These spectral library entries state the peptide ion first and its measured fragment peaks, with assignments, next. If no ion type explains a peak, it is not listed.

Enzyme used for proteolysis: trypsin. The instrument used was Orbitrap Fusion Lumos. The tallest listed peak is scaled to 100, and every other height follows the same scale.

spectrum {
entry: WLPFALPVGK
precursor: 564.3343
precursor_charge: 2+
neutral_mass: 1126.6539
m/z,RA,annotation
120.080,60.1,F immonium
129.102,49.4,y1-H2O
130.086,8.2,y1-NH3
147.112,17.2,y1
187.107,14.1,y2-NH3
204.134,15.6,y2
254.150,10.9,PVG internal
272.175,52.1,a2
316.166,27.2,PFA internal
400.254,78.6,y4
429.249,14.4,LPFA internal
513.342,11.7,y5
526.304,8.5,PFALP internal
584.374,24.8,y6
731.444,27.1,y7
828.493,100.0,y8
}
Est. probability: 0.99

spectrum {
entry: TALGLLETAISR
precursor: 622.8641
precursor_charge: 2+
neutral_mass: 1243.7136
m/z,RA,annotation
143.117,2.4,LG-CO internal
145.097,15.8,a2
157.134,1.6,AL-CO internal
171.113,3.6,LG internal
173.092,25.8,b2
175.119,9.1,y1
183.113,2.0,IS-H2O internal
185.128,2.1,AL internal
199.181,1.9,LL-CO internal
201.123,2.5,IS internal
215.139,3.6,LE-CO internal
227.176,1.5,LL internal
243.134,4.3,LE internal
245.125,1.4,y2-NH3
262.151,3.9,y2
268.165,2.3,b3-H2O
284.197,7.8,LGL internal
286.176,4.1,b3
325.187,8.4,b4-H2O
343.198,8.4,b4
358.211,1.7,y3-NH3
375.234,3.2,y3
413.237,1.7,GLLE internal
415.218,2.4,LETA internal
428.286,3.4,a5
438.271,3.8,b5-H2O
446.272,6.3,y4
456.281,3.8,b5
529.310,1.8,y5-H2O
547.318,26.3,y5
551.360,1.4,b6-H2O
613.852,2.1,parent-H2O++
658.350,4.6,y6-H2O
676.362,50.1,y6
680.398,1.9,b7-H2O
771.436,3.7,y7-H2O
789.446,73.2,y7
902.521,22.7,y8
941.540,4.4,y9-H2O
959.550,100.0,y9
1072.631,34.3,y10
}
Est. probability: 0.99

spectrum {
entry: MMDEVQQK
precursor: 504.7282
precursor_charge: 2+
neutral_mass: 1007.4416
m/z,RA,annotation
102.055,7.5,E immonium
104.053,45.7,M immonium
129.102,49.6,y1-H2O
130.086,18.0,y1-NH3
147.112,46.7,y1
235.093,33.8,a2
245.077,21.9,b2-H2O
258.145,19.7,y2-NH3
275.171,12.8,y2
385.219,15.8,y3-H2O
386.205,24.4,y3-NH3
403.227,14.1,y3
502.300,15.9,y4
631.338,21.2,y5
746.366,100.0,y6
877.401,64.6,y7
}
Est. probability: 0.99